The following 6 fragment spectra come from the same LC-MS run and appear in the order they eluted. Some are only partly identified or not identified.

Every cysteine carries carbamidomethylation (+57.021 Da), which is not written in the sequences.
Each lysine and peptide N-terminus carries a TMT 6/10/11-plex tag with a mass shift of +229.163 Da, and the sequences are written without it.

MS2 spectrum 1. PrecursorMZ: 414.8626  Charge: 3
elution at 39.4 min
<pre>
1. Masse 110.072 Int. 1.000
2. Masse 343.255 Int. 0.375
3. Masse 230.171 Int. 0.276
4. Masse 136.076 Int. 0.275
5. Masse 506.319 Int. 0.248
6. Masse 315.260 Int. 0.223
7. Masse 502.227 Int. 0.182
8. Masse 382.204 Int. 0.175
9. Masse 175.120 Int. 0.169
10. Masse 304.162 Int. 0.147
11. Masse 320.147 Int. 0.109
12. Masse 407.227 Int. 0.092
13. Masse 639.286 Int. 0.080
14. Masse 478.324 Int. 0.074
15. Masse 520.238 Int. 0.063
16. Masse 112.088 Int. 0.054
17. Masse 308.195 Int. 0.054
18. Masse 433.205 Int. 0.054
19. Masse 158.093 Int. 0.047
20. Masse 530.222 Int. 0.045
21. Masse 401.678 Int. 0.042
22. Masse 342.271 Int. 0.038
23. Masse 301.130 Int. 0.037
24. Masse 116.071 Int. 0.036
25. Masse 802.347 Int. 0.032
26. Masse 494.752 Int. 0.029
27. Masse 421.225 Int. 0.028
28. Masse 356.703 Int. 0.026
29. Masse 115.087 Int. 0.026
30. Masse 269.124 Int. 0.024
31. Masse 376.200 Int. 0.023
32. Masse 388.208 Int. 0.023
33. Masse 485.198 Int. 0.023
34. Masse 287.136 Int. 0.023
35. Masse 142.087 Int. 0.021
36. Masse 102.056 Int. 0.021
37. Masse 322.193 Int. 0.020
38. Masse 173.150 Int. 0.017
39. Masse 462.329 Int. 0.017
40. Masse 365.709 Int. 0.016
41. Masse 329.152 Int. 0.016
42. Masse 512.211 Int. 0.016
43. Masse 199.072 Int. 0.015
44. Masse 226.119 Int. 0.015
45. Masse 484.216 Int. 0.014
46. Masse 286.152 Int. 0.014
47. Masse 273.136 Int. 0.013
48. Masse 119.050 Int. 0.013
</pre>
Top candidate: IYHS[Phospho]EER
ID confidence: 0.99
Fragment annotation:
ion	m/z
H immonium	110.072
b1	343.255
intact tag	230.171
Y immonium	136.076
b2	506.319
a1	315.260
y4-H3PO4	502.227
precursor-H3PO4+++	382.204
y1	175.120
y2	304.162
y5-H3PO4++	320.147
y5-H3PO4	639.286
a2	478.324
R-NH3 immonium	112.088
y3	433.205
y1-NH3	158.093
y6-H3PO4++	401.678
internal YH	301.130
y6-H3PO4	802.347
b5-H3PO4++	421.225
b4-H3PO4++	356.703
y2-NH3	287.136
E immonium	102.056
b3++	322.193
y2-H2O	286.152
internal YH-CO	273.136

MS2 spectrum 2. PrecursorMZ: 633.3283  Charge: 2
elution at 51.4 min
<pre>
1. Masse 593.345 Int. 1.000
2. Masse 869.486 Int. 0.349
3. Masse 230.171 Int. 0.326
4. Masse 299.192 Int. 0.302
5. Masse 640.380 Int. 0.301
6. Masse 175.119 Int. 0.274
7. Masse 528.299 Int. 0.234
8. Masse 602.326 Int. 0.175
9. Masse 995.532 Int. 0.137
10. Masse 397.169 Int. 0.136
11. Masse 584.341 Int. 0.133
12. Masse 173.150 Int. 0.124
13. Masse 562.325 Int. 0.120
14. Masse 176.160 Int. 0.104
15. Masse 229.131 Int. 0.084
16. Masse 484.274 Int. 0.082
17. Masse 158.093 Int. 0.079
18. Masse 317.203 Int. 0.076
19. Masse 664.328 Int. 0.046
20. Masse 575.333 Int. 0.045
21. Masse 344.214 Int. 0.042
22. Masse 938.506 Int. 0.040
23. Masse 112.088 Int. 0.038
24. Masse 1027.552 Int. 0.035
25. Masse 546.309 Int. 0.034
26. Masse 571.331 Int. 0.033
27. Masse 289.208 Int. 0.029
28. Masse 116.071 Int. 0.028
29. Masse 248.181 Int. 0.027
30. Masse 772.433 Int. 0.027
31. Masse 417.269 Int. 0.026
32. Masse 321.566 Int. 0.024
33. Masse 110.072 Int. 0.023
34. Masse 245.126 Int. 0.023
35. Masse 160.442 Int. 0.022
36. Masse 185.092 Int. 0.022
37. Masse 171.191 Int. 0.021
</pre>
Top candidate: S[Phospho]PGLPASTAR
ID confidence: 0.90
Fragment annotation:
ion	m/z
y9	869.486
intact tag	230.171
y1	175.119
y6	602.326
b1	397.169
precursor-H3PO4++	584.341
y2-NH3	229.131
y1-NH3	158.093
b4	664.328
R-NH3 immonium	112.088
y8	772.433

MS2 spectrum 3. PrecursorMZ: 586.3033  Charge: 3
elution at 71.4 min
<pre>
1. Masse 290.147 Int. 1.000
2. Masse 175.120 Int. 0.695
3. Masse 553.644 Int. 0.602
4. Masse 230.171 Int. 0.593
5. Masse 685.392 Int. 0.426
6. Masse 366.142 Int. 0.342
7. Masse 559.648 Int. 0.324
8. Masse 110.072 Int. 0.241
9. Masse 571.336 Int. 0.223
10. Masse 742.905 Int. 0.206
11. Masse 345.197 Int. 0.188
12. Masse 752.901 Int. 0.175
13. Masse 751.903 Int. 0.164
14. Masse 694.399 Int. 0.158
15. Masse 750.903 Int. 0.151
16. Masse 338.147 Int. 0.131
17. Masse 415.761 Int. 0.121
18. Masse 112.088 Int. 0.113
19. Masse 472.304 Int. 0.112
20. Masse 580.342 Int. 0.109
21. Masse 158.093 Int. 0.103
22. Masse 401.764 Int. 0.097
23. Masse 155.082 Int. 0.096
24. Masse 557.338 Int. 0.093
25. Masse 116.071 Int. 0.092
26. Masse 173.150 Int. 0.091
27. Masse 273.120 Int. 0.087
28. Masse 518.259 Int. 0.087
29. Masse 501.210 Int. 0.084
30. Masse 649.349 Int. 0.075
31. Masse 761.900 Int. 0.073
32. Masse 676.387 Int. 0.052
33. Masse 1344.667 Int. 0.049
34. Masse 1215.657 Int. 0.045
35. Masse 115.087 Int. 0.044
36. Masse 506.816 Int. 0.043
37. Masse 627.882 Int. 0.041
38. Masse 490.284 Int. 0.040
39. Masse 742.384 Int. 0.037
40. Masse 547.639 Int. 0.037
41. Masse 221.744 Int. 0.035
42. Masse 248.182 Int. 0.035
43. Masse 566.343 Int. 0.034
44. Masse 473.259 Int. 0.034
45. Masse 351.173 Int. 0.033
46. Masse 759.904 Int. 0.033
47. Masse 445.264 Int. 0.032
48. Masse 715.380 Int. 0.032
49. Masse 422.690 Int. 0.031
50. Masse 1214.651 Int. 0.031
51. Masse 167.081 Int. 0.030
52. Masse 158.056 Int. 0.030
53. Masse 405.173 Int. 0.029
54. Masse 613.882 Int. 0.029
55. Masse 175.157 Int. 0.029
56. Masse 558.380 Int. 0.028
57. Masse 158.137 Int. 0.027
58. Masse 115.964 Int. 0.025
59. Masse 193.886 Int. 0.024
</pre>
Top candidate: DQKLS[Phospho]ELDDR
ID confidence: 0.99
Fragment annotation:
ion	m/z
y2	290.147
y1	175.120
precursor-H3PO4+++	553.644
intact tag	230.171
b8-H3PO4++	685.392
b6-H3PO4++	571.336
b9-H3PO4++	742.905
b1	345.197
b3++	415.761
R-NH3 immonium	112.088
b4++	472.304
y1-NH3	158.093
y2-NH3	273.120
y4	518.259
b5-H3PO4++	506.816
b7-H3PO4++	627.882
b2	473.259
a2	445.264
y3	405.173

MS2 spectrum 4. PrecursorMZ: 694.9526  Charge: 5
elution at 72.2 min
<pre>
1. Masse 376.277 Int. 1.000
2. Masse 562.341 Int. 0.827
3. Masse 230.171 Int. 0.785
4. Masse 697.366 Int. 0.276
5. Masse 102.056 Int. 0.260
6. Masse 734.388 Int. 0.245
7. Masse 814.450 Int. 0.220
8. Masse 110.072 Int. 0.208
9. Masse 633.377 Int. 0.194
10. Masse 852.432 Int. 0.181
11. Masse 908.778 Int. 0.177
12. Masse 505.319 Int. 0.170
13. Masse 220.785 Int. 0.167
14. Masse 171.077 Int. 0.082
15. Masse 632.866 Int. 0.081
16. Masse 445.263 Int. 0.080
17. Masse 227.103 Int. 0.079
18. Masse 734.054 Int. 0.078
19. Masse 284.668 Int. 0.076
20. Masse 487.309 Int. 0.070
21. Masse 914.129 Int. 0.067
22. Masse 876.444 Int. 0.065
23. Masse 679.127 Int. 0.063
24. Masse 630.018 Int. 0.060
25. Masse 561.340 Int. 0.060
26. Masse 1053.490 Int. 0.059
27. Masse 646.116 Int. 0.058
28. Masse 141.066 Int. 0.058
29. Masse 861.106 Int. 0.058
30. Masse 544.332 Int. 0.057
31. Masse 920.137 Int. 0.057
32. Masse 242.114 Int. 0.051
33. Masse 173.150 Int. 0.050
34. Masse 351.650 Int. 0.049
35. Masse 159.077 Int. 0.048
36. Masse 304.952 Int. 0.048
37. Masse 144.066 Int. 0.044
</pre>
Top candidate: NTCNSTEKPEELVRT[Phospho]PEEANAGEK
ID confidence: 0.80
Close rivals: NTCNS[Phospho]TEKPEELVRTPEEANAGEK, 0.05
Fragment annotation (best match):
ion	m/z
y1	376.277
y3	562.341
intact tag	230.171
b8++	697.366
E immonium	102.056
y4	633.377
b19+++	908.778
y2	505.319
b2	445.263
internal PE	227.103
y2-H2O	487.309
y3-H2O	544.332

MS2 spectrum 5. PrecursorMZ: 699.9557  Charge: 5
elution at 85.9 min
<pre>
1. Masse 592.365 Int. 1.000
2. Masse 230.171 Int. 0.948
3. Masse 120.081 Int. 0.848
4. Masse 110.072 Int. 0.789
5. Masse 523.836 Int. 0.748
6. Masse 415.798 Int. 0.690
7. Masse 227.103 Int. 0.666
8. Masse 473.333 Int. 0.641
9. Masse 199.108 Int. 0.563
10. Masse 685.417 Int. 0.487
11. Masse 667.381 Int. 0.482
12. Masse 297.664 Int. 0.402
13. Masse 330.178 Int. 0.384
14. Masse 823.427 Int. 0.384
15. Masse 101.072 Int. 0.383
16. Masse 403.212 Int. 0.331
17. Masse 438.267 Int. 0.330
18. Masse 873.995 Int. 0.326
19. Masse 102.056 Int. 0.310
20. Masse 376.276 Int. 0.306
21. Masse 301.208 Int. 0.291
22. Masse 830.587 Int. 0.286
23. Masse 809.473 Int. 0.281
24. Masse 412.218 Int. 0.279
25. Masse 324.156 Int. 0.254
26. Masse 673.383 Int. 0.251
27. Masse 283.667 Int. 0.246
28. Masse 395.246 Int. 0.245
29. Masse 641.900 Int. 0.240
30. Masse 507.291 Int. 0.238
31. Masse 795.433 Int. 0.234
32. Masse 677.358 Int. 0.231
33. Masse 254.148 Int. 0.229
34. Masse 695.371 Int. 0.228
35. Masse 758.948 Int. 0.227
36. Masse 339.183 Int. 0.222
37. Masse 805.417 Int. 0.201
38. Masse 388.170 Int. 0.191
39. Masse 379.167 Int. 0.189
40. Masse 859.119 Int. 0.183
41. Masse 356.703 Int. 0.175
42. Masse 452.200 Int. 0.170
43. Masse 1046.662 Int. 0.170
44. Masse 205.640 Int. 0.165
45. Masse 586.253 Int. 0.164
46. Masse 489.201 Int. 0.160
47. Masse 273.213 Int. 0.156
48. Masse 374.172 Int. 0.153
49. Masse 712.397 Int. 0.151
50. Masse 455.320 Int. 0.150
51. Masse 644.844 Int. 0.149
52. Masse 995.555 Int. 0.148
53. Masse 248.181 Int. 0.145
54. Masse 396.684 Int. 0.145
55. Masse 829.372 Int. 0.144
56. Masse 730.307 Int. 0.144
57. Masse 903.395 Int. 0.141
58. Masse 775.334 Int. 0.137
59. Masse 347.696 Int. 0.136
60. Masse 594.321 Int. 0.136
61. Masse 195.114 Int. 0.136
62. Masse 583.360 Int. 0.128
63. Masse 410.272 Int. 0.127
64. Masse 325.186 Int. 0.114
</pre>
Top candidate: AHS[Phospho]STQPPEFDSGVETFSVHTDKPK
ID confidence: 0.90
Close rivals: AHSS[Phospho]TQPPEFDSGVETFSVHTDKPK, 0.05
Fragment annotation (best match):
ion	m/z
y6++	592.365
intact tag	230.171
F immonium	120.081
H immonium	110.072
y5++	523.836
y3++	415.798
internal PE	227.103
y2	473.333
internal PE-CO	199.108
y8++	685.417
b4-H3PO4++	297.664
b6-H3PO4	823.427
Q immonium	101.072
b2	438.267
y11++	873.995
E immonium	102.056
y1	376.276
b1	301.208
y3	830.587
y10++	809.473
b6-H3PO4++	412.218
internal PPE	324.156
y6+++	395.246
y7++	641.900
b3-H3PO4	507.291
b3-H3PO4++	254.148
b5-H3PO4	695.371
y9++	758.948
b5-H2O++	388.170
y19+++	859.119
b6-H2O++	452.200
y5	1046.662
internal PPEFD	586.253
internal PEFD	489.201
a1	273.213
internal PEF	374.172
y2-H2O	455.320
y14++	995.555
b6-H2O	903.395
b5-H2O	775.334
b4-H3PO4	594.321
internal PP	195.114
y6-H2O++	583.360
a2	410.272

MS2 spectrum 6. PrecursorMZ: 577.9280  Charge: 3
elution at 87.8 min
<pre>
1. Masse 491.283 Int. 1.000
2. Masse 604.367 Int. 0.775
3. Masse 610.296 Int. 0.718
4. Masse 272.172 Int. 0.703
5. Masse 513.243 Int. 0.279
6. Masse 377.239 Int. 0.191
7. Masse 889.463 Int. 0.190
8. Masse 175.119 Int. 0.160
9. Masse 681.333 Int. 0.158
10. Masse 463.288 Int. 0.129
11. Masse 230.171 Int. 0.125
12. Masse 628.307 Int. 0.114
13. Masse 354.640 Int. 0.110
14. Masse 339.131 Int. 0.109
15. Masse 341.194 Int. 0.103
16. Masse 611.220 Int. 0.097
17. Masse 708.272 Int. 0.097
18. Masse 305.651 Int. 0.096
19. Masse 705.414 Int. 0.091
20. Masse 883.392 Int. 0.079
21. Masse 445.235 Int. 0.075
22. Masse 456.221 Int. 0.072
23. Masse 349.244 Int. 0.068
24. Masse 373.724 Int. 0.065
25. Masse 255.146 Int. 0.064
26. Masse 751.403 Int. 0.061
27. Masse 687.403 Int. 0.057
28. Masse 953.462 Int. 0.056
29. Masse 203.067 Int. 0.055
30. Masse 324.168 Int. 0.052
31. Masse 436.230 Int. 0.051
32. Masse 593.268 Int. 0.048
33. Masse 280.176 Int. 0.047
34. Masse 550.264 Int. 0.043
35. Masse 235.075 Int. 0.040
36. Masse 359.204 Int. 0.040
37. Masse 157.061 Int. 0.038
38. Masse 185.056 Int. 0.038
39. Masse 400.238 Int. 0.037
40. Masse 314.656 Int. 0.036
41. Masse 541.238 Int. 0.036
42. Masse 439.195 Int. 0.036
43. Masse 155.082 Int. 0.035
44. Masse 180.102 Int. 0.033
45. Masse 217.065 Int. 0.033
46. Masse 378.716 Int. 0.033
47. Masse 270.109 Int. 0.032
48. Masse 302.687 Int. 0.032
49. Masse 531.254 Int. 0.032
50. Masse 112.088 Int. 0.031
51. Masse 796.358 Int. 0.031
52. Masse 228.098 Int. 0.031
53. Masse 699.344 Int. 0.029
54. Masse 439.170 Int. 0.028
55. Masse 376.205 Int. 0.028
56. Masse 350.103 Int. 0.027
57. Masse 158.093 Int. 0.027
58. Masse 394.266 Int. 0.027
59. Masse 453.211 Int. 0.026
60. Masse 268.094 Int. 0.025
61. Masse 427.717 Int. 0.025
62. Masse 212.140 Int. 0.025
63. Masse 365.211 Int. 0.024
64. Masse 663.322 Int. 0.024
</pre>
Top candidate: FNLM[Oxidation]SDAPGDS[Phospho]PR
ID confidence: 0.99
Fragment annotation:
ion	m/z
b2	491.283
b3	604.367
y6-H3PO4	610.296
y2	272.172
y5-H3PO4	513.243
b1	377.239
b6-CH4SO	889.463
y1	175.119
y7-H3PO4	681.333
a2	463.288
intact tag	230.171
y6++	354.640
y3-H3PO4	341.194
y5	611.220
y6	708.272
y6-H3PO4++	305.651
y9-H3PO4	883.392
y4-H3PO4	456.221
a1	349.244
y2-NH3	255.146
b4	751.403
b4-CH4SO	687.403
b6	953.462
internal SD	203.067
internal M[Oxidation]S	235.075
internal SD-H2O	185.056
internal PG	155.082
internal M[Oxidation]S-H2O	217.065
internal PGD	270.109
R-NH3 immonium	112.088
y8-H3PO4	796.358
y3	439.170
internal M[Oxidation]SD	350.103
y1-NH3	158.093

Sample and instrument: The sample was sourced from Mus musculus. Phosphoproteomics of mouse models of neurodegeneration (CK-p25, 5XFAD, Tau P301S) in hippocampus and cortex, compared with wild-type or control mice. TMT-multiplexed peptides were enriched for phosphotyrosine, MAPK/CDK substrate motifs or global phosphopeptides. The sample: method: TMT labelled, phosphopeptide enrichment, LC-MS/MS. Enzymatic digestion was performed using trypsin. The peptide ions were fragmented by HCD.